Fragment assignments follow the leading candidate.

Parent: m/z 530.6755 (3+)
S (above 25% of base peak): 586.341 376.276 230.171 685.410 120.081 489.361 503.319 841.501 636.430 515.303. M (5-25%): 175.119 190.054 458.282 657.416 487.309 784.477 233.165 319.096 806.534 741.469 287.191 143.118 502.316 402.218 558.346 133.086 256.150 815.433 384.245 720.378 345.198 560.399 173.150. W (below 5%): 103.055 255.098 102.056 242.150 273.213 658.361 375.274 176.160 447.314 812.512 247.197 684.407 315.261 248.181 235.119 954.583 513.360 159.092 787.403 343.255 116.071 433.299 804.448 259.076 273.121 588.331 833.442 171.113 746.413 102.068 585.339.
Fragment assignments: b4 (586.341) | y1 (376.276) | cleaved tag (230.171) | b5 (685.410) | imm. F (120.081) | y2 (489.361) | b7 (841.501) | y3 (636.430) | b3 (515.303) | a5 (657.416) | a3 (487.309) | b6 (784.477) | y5 (806.534) | int(GI-CO) (143.118) | b2 (402.218) | a4 (558.346) | b1 (345.198) | int(GIA) (242.150) | b8 (954.583) | int(GI) (171.113)
ID: [+229.1629]-DGIAVVGIFLK[+229.1629] (firm, 99%)
Modifications: a TMT 6/10/11-plex tag on the N-terminus and a TMT 6/10/11-plex tag on K11 | Chemical formula: C70[13C]8H130N14[15N]2O18 | Mass error: +5.6 ppm | Explained intensity: 70% | From protein: Carbonic anhydrase 3 (Ca3, P16015) | Protein's organism: Mus musculus | Precursor neutral mass: 1589.005 Da | Residues whose order the peaks leave open: none

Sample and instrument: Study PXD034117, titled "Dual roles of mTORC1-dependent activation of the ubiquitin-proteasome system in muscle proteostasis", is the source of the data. The sample derives from Mus musculus. The proteins had been digested by trypsin. Spectra were acquired on Q Exactive HF.